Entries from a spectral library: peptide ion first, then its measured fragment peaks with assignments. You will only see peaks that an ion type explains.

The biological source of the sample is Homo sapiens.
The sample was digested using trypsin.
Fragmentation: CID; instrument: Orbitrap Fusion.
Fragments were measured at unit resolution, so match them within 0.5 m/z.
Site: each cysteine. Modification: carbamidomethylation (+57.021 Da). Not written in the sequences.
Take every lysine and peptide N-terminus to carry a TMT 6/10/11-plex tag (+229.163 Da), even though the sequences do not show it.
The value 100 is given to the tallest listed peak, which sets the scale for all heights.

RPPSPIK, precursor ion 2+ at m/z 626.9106
376.15, 12 = y1
386.21, 60 = b1
434.18, 9 = y6^2
586.32, 20 = y3
587.36, 8 = y3+i
618.24, 85 = prec-H2O^2
673.37, 9 = y4
752.43, 7 = y5-H2O
764.53, 17 = b5
867.49, 100 = y6
868.38, 14 = y6+i
Conf.: very likely, 90%

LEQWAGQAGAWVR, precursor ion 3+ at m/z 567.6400
257.11, 2 = y2-NH3
274.13, 5 = y2
393.87, 9 = b4^2 or y7^2
422.75, 6 = y8^2
429.24, 26 = b5^2
457.85, 10 = b6^2
460.22, 8 = y3
512.71, 5 = b7-H2O^2
521.76, 11 = b7^2
557.36, 100 = b8^2
561.69, 15 = prec-H2O^3
585.85, 11 = b9^2
588.19, 51 = y5
589.16, 11 = y5+i
600.30, 6 = b3
601.25, 2 = b3+i
621.38, 16 = b10^2
659.30, 16 = y6
660.47, 5 = y6+i
714.38, 15 = b11^2
764.03, 15 = b12^2
786.41, 5 = b4
787.31, 6 = y7
827.34, 3 = y8-NH3
844.39, 14 = y8
845.24, 2 = y8+i
857.41, 9 = b5
858.35, 4 = b5+i
914.50, 4 = b6
Conf.: near certain, 99%

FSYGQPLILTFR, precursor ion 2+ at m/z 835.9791
349.24, 10 = a1
377.18, 28 = b1
423.15, 7 = y3
436.21, 8 = a2
464.22, 23 = b2
519.20, 8 = y4-NH3
536.23, 22 = y4
599.27, 9 = a3
609.28, 9 = b3-H2O
627.27, 24 = b3
649.39, 6 = y5
666.35, 7 = b4-H2O
684.29, 17 = b4
784.40, 13 = a5
812.36, 87 = b5
813.23, 6 = b5+i
827.08, 32 = prec-H2O^2
859.49, 78 = y7
860.36, 8 = y7+i
987.51, 12 = y8
1022.50, 37 = b7
1044.56, 59 = y9
1045.44, 8 = y9+i
1107.57, 6 = a8
1135.58, 39 = b8
1207.63, 41 = y10
1208.51, 6 = y10+i
1248.77, 28 = b9
1294.66, 100 = y11
1295.65, 8 = y11+i
1349.79, 12 = b10
1478.77, 13 = b11-H2O
1496.71, 8 = b11
Conf.: near certain, 99%